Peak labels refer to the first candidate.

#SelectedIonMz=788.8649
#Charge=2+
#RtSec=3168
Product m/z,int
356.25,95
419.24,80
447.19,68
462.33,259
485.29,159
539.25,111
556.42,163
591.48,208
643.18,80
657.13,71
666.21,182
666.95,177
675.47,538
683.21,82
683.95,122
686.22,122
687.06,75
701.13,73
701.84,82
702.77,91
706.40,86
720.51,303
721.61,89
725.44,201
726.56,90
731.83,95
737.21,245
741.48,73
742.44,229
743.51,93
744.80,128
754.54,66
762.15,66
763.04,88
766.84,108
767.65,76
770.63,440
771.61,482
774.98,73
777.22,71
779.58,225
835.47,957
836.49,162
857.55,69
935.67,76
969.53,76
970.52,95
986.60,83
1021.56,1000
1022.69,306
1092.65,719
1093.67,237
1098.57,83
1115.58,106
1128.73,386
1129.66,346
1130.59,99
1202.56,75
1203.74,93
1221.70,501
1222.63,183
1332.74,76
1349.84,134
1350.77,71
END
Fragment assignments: 462.33 [y4], 591.48 [y5], 720.51 [y6], 835.47 [y7], 1021.56 [y8], 1092.65 [y9], 1221.70 [y10], 1349.84 [y11], 675.47 [y11++], 356.25 [b3], 485.29 [b4], 556.42 [b5], 742.44 [b6], 857.55 [b7], 986.60 [b8], 1115.58 [b9], 1202.56 [b10], 1332.74 [y11-NH3], 725.44 [b6-NH3], 969.53 [b8-NH3], 1098.57 [b9-NH3], 721.61 [y6 iso1], 726.56 [b6-NH3 iso1], 743.51 [b6 iso1], 836.49 [y7 iso1], 1022.69 [y8 iso1], 1093.67 [y9 iso1], 1222.63 [y10 iso1], 1350.77 [y11 iso1]
Proposed sequence: NLQEAWDEESSLR
Conf.: secure, 99%
Mods: none
Theoretical neutral mass: 1575.7165 Da
Error: -0.8 ppm
Share of listed intensity explained: 60%
Bonds covered: 9 of 12
From protein: Beta-galactosidase (SAMN02745229_02533, A0A1M5ZPK9)
Species: Butyrivibrio fibrisolvens
Order not shown by the fragments: N1-L2, S11-R13

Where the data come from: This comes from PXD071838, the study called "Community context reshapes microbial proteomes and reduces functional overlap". Enzymatic digestion was performed using trypsin. Acquired with CID fragmentation. Expect fragment mass errors of up to 0.5 m/z.